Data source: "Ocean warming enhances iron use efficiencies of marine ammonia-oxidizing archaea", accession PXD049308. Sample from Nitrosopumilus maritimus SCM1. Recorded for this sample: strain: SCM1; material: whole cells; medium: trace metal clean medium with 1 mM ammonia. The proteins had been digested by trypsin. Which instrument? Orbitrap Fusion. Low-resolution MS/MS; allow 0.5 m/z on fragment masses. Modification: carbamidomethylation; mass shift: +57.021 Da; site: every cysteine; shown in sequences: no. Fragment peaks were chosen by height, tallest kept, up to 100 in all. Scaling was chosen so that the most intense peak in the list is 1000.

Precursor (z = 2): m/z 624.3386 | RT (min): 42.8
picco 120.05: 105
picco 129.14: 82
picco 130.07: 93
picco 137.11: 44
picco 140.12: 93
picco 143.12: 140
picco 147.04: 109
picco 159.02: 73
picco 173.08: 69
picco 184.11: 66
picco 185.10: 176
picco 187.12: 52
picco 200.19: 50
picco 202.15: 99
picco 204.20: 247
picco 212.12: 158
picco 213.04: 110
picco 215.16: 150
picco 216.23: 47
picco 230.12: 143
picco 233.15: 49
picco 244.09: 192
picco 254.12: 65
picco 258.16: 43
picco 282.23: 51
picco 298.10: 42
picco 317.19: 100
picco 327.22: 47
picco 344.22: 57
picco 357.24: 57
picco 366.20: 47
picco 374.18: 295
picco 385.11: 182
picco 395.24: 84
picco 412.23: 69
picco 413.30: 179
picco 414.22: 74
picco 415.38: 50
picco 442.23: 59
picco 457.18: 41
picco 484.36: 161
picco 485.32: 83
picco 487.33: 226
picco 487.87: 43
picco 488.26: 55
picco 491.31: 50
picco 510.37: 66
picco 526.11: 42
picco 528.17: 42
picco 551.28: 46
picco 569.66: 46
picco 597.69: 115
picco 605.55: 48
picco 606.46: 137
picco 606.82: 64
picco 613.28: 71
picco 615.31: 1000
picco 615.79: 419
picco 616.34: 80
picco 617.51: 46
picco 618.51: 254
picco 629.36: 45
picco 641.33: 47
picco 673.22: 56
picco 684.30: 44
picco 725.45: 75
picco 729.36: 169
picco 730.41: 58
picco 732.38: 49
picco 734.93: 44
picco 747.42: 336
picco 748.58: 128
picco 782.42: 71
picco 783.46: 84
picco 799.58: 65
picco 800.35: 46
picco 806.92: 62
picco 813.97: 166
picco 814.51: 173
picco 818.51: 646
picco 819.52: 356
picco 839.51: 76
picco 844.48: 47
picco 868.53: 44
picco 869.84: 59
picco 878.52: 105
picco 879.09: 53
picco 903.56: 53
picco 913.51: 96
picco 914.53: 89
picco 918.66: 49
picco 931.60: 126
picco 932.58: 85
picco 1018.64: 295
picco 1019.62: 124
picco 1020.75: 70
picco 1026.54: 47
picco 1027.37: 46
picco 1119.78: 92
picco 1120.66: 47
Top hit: QTSLAEMLGLGK
Probability correct: 99%
Mods: none
Formula: C53H94N14O18S
Theoretical neutral mass: 1246.6591 Da
Precursor mass error: +2.8 ppm
Bonds covered: 9 of 11
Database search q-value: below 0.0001
Order not shown by the fragments: L8-L10
Peak identities: 129.14 is y1-H2O+, 130.07 is y1-NH3+, 147.04 is y1+, 187.12 is y2-NH3+, 202.15 is a2+, 204.20 is y2+, 212.12 is b2-H2O+, 230.12 is b2+, 317.19 is b3+ or y3+, 357.24 is y4-NH3+, 374.18 is y4+ or y7++, 412.23 is b4-H2O+, 413.30 is b4-NH3+, 484.36 is b5-NH3+, 487.33 is y5+, 613.28 is b6-NH3+, 615.31 is p-H2O++, 618.51 is y6+, 747.42 is y7+, 748.58 is y7+ 13C, 818.51 is y8+, 819.52 is y8+ 13C, 903.56 is a9+, 913.51 is b9-H2O+, 931.60 is y9+, 932.58 is y9+ 13C, 1018.64 is y10+, 1019.62 is y10+ 13C, 1026.54 is b10-H2O+, 1119.78 is y11+, 1120.66 is y11+ 13C